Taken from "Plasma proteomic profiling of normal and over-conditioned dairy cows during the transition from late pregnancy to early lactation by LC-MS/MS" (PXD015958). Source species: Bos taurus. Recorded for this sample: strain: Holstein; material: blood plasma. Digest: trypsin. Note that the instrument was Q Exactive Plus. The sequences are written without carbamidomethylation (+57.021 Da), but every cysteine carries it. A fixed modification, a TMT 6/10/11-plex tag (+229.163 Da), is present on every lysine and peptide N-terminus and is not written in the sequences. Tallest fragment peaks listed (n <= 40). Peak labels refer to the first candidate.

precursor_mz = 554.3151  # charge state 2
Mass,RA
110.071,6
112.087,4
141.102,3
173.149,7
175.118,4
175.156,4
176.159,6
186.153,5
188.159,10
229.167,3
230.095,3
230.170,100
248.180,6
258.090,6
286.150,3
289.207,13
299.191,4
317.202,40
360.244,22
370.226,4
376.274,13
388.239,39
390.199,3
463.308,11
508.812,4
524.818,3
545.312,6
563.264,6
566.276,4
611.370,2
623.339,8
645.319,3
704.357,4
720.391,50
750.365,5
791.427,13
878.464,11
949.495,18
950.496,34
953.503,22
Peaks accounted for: y1 at 175.118; y7 at 791.427; b1 at 317.202; b2 at 388.239; b5 at 720.391; b2-18 at 370.226; a1 at 289.207; a2 at 360.244; precursor-18^2 at 545.312; R-17 immonium at 112.087; cleaved tag at 230.170
Candidate peptides:
- SAGQFGRR: good
Modifications: only the fixed ones; Elemental formula: C44[13C]4H79N16[15N]O13; Monoisotopic mass: 1106.6148 Da; Precursor mass error: +0.8 ppm; Matched intensity: 57%; Organism: Bos taurus; Precursor neutral mass: 1106.616 Da